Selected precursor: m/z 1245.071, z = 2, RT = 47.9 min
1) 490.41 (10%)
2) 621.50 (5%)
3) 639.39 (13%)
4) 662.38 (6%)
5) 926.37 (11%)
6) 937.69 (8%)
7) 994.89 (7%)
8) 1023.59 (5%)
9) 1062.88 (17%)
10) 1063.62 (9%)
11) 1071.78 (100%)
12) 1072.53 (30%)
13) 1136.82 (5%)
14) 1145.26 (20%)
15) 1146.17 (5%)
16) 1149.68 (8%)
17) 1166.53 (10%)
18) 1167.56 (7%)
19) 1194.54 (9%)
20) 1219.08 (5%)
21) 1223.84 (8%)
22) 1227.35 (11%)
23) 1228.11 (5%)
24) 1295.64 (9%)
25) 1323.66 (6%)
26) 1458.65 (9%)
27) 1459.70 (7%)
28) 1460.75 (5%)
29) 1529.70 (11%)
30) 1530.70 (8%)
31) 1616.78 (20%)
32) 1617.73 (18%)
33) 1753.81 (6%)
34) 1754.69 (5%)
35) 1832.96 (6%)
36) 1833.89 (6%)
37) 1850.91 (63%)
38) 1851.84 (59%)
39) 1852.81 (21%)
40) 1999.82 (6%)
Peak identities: 490.41: y4 | 662.38: y6 | 937.69: y8 | 1166.53: y10 | 1295.64: y11 | 1458.65: y12 | 1529.70: y13 | 1616.78: y14 | 1753.81: y15 | 1850.91: y16 | 926.37: y16(2+) | 1071.78: y19(2+) | 1145.26: y20(2+) | 639.39: b6 | 1194.54: b11 | 1323.66: b12 | 1999.82: b18 | 1832.96: y16-18 | 621.50: b6-18 | 1167.56: y10 iso1 | 1459.70: y12 iso1 | 1530.70: y13 iso1 | 1617.73: y14 iso1 | 1754.69: y15 iso1 | 1851.84: y16 iso1
Sequence: SLFPGHPHSAYEQTFQGDESVR
ID confidence: very likely
Modified residues: none; Calculated mass: 2488.1408 Da; Bond coverage: 12 of 21; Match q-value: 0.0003; From protein: Prolow-density lipoprotein receptor-related protein 1 (Lrp1, Q91ZX7); Measured neutral mass: 2488.127 Da

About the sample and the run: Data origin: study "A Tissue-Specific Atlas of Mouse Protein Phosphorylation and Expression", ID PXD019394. Biological source: Mus musculus. Conditions of this sample: run type: fraction series; material: brain; extract: whole proteome, in-gel tryptic digest; fraction: 1. The protein sample was treated with trypsin for digestion. The instrument in this experiment was LTQ Orbitrap; ions were fragmented by CID. Expect fragment mass errors of up to 0.5 m/z.